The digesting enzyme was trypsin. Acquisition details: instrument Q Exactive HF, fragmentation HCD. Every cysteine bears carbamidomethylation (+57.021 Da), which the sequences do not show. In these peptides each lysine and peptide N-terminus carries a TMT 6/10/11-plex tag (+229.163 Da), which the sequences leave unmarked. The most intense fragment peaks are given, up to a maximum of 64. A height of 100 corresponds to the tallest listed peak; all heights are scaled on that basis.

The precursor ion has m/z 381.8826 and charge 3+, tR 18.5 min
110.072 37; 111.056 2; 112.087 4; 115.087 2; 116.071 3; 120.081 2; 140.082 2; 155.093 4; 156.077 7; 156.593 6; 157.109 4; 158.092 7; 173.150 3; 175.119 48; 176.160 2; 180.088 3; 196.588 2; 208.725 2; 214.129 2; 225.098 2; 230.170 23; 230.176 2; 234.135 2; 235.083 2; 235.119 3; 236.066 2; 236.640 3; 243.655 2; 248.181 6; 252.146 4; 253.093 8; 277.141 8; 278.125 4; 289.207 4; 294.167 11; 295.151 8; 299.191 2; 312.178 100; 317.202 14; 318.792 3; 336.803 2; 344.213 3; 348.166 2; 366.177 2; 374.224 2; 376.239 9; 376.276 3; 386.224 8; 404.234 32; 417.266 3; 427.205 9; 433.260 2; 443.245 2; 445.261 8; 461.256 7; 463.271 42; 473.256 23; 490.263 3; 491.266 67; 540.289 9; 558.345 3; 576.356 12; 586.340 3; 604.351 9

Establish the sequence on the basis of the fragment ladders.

The precursor has m/z 381.8826 and charge 3+, which gives a neutral mass of 1142.626 Da.

y ladder (C-terminus first), start = water + proton (19.018):
y1 175.119: +156.101 = R
y2 312.178: +137.059 = H
y3 427.205: +115.027 = D
y4 540.289: +113.084 = L/I
MH+ exceeds the last y ion by 603.34, corresponding to a gap of unknown composition

b ladder as read from the N-terminus, with a proton (1.007) as the base:
b1 317.202: +316.195 = S with the terminal +229.16
b2 404.234: +87.032 = S
b3 491.266: +87.032 = S
b4 604.351: +113.085 = L/I

The peptide SSSILDHR is the match, with a theoretical mass of 1142.625 Da. Note that the steps do not separate L from I.

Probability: 0.99
Labelled peaks: 175.119 [y1] | 312.178 [y2] | 156.593 [y2(2+)] | 427.205 [y3] | 540.289 [y4] | 317.202 [b1] | 404.234 [b2] | 491.266 [b3] | 604.351 [b4] | 157.109 [y1-18] | 158.092 [y1-17] | 294.167 [y2-18] | 295.151 [y2-17] | 386.224 [b2-18] | 473.256 [b3-18] | 586.340 [b4-18] | 289.207 [a1] | 376.239 [a2] | 463.271 [a3] | 576.356 [a4] | 225.098 [int(DH-28)] | 253.093 [int(DH)] | 366.177 [int(LDH)] | 110.072 [H immonium] | 112.087 [R-17 immonium] | 230.170 [cleaved tag]